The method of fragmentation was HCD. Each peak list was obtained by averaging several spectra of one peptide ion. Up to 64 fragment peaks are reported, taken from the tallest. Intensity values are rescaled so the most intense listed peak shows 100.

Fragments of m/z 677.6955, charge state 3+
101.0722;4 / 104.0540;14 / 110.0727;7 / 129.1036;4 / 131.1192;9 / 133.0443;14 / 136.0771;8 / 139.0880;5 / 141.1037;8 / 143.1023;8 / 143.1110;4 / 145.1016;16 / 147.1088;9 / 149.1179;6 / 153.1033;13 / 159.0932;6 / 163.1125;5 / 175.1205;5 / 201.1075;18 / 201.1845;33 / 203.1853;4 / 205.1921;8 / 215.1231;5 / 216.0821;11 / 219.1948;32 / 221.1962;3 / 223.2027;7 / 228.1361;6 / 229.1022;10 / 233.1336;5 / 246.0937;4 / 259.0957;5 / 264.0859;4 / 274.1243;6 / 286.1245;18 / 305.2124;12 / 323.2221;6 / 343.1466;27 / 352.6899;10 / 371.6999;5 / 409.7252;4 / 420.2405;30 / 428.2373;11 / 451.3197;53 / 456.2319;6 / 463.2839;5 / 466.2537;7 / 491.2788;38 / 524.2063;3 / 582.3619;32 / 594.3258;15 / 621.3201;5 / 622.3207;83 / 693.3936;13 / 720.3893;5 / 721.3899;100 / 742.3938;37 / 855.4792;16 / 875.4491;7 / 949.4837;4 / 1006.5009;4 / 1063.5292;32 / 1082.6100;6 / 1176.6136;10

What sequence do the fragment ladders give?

For precursor m/z 677.6955 and charge 3+: neutral mass 2030.065 Da.

y ions, from the C-terminus, starting at water plus a proton (19.018):
y1 451.3197: +432.3019 = K(+304.21)
y2 582.3619: +131.0422 = M
y 742.3938: +160.0319 = possibly C + G (order not shown)
y 855.4792: +113.0854 = L/I
y 1082.6100: +227.1308 = possibly A + R, or L/I + N, or Q + V (order not shown)
From: last y ion; to: whole peptide (MH+); difference: 948.46 = a gap that this step does not resolve

b ladder from the N-terminus, baseline proton = 1.007:
b1 420.2405: +419.2332 = D with the terminal +304.21
b2 491.2788: +71.0383 = A
b3 622.3207: +131.0419 = M
b4 721.3899: +99.0692 = V
b6 949.4837: +228.0938 = possibly D + L/I, or E + V, or M + P, or N + N (order not shown)
b7 1006.5009: +57.0172 = G
b8 1063.5292: +57.0283 = G
b9 1176.6136: +113.0844 = L/I

Combined: (itraq8)-DAMV[228.0938 Da]GGLL[160.0319 Da]MK(itraq8). These steps give only the mass of each gap. Read L as L or I.

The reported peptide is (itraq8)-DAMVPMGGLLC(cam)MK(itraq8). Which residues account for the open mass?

Gap 228.0938 -> PM (228.093)
Gap 160.0319 -> C(cam) (160.031)
Total: 2030.065 Da calculated, 2030.065 Da from the precursor.

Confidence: 99%
Ions assigned: 451.3197 y1; 582.3619 y2; 742.3938 y3; 371.6999 y3^2; 855.4792 y4; 1082.6100 y7; 420.2405 b1; 491.2788 b2; 622.3207 b3; 721.3899 b4; 949.4837 b6; 1006.5009 b7; 1063.5292 b8; 1176.6136 b9; 463.2839 a2; 594.3258 a3; 693.3936 a4; 201.1075 internal PM-CO; 228.1361 internal GGL; 229.1022 internal PM; 246.0937 internal MGG; 274.1243 internal LC(cam); 286.1245 internal PMG; 343.1466 internal PMGG; 456.2319 internal PMGGL; 104.0540 M immonium; 133.0443 C(cam) immonium; 305.2124 intact tag